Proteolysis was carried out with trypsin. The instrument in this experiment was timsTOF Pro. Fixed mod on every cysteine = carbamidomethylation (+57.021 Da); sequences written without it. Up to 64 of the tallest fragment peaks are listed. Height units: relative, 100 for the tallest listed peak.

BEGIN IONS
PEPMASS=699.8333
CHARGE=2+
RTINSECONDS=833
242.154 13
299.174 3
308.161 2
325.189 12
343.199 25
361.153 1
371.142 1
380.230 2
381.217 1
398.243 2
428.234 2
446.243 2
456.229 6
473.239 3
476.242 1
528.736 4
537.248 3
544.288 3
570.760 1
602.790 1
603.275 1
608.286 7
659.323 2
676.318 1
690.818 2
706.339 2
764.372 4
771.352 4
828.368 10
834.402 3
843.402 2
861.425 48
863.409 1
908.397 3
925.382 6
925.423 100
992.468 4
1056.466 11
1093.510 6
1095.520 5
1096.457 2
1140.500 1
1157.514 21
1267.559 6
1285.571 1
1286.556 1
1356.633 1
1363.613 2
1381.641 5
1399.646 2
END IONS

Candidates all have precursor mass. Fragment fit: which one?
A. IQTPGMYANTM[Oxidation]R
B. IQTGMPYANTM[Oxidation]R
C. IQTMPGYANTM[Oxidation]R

The answer is IQTMPGYANTM[Oxidation]R, option C.

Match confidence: 99%
Labelled peaks: 537.25 (y4), 608.29 (y5), 771.35 (y6), 828.37 (y7), 925.42 (y8), 1056.47 (y9), 528.74 (y9^2), 1157.51 (y10), 1285.57 (y11), 242.15 (b2), 343.20 (b3), 544.29 (y5-CH4SO), 764.37 (y7-CH4SO), 861.43 (y8-CH4SO), 908.40 (y8-NH3), 992.47 (y9-CH4SO), 1093.51 (y10-CH4SO), 1267.56 (y11-H2O), 325.19 (b3-H2O), 456.23 (b4-H2O), 361.15 (int(QTM))